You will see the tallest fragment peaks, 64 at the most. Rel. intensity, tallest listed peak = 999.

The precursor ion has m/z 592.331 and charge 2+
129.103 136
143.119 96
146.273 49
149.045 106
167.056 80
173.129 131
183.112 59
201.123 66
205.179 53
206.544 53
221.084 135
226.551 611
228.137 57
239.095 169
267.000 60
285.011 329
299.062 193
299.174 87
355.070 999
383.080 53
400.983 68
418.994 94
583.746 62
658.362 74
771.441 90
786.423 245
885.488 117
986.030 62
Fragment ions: 658.362 y5+; 786.423 y6+ +Q; 885.488 y7+ +V; 299.174 b3+ +GLQ; 143.119 a2+
Shortlist:
1. GLQVQIQNQR | 0.90
Modified residues: none; Explained intensity: 14%; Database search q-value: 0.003; Source protein: Exocyst complex component Sec3 PIP2-binding N-terminal domain-containing protein (DAEQUDRAFT_659540, A0A165UKH8); Position in protein: 538-547; Order not fixed by the main ion series: G1-Q3, I6-R10

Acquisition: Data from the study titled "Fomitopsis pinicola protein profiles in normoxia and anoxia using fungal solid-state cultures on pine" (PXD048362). Sampled organism(s): Fomitopsis pinicola. Protease: trypsin. Instrument of acquisition: Orbitrap Exploris 480.